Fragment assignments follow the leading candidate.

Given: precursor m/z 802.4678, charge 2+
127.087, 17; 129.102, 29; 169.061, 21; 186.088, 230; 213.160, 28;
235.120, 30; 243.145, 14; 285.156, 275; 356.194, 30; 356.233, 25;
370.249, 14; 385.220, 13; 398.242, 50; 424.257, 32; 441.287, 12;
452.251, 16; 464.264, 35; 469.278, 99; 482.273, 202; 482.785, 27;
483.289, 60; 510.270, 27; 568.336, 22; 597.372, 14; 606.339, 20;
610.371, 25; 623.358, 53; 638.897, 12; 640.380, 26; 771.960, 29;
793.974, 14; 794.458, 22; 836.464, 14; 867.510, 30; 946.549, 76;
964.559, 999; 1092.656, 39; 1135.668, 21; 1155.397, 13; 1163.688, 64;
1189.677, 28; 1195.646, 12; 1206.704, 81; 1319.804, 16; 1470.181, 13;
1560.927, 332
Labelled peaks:
129.102 y1-H2O
169.061 b2-NH3
186.088 b2
213.160 internal VL
235.120 internal PH
243.145 internal AK[Carbamyl]
285.156 b3
356.233 internal LAK[Carbamyl]
370.249 a4
385.220 y3
398.242 b4
441.287 a5
452.251 b5-NH3
464.264 y4-H2O
469.278 b5
482.273 y4
482.785 y9(2+)
568.336 y10(2+)
610.371 y5
623.358 b6-NH3
640.380 b6
794.458 b8
867.510 y8
946.549 y9-H2O
964.559 y9
1135.668 y10
1189.677 y11-NH3
1206.704 y11
1319.804 y12
Leading candidate: GQVLAK[Carbamyl]PGSIKPHTK (highly likely)
Precursor mass error: +0.3 ppm
Explained intensity: 77%
Neutral mass: 1602.921 Da

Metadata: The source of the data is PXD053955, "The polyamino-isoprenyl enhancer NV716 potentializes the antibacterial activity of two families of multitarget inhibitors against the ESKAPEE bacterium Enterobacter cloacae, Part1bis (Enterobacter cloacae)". The sample is from Enterobacter cloacae. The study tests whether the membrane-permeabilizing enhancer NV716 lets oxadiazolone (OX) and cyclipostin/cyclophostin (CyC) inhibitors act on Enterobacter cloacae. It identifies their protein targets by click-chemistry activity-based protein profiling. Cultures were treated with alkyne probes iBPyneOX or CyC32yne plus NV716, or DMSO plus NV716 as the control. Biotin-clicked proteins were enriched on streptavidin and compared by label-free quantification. The digest was prepared with trypsin. The instrument in this experiment was Q Exactive Plus. Fragments with a clear isotope pattern were recalculated as singly charged ions.